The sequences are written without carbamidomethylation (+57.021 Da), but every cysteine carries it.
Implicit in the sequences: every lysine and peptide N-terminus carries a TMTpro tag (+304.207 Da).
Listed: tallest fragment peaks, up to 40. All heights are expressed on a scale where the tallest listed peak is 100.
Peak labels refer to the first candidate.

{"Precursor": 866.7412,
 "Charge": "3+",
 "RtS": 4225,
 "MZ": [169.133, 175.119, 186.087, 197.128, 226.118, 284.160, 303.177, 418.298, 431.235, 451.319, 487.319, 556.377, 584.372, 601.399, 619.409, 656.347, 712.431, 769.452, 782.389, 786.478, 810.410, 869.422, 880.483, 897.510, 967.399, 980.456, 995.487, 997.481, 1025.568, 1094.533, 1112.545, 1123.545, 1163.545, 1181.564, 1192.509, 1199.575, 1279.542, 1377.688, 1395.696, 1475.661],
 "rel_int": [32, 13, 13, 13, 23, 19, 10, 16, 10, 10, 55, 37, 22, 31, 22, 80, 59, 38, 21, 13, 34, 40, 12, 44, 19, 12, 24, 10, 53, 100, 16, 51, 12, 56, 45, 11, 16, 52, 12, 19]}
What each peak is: internal PV-CO = 169.133; y1 = 175.119; internal QG = 186.087; internal PV = 197.128; internal PQ = 226.118; internal PVS = 284.160; y2 = 303.177; b1 = 418.298; y3 = 431.235; b2-H3PO4 = 487.319; b3-H3PO4 = 584.372; y5 = 656.347; b4-H3PO4 = 712.431; b5-H3PO4 = 769.452; y7-H3PO4 = 782.389; b4 = 810.410; y8-H3PO4 = 869.422; b6-H3PO4 = 897.510; y8 = 967.399; b6 = 995.487; y9-H3PO4 = 997.481; b7-H3PO4 = 1025.568; y10-H3PO4 = 1094.533; b7 = 1123.545; y11-H3PO4 = 1181.564; y10 = 1192.509; y11 = 1279.542; y13-H3PO4 = 1377.688; y13 = 1475.661
Sequences that fit:
1) LS[+79.9663]PQGQQPVSPQSGS[+79.9663]PQQQR 98%
Modified residues: phosphorylation on S2 and phosphorylation on S15 | Calculated mass: 2597.1961 Da | Matched intensity: 84% | Protein's organism: Rattus norvegicus | Stretches of unproven order: S2-Q4, G5-Q6, P8-V9, P11-Q12, S13-S15, P16-Q17

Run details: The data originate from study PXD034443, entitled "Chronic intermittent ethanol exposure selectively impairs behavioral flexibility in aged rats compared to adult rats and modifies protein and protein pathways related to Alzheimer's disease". The sample was taken from Rattus norvegicus. Sample details: material: hippocampus; time: aged (70 weeks old at start); extract: phosphopeptide enrichment; tmt mix: ethanol gavage and water gavage rats; fraction: 5. Proteins were proteolysed with trypsin. Instrument: Q Exactive HF.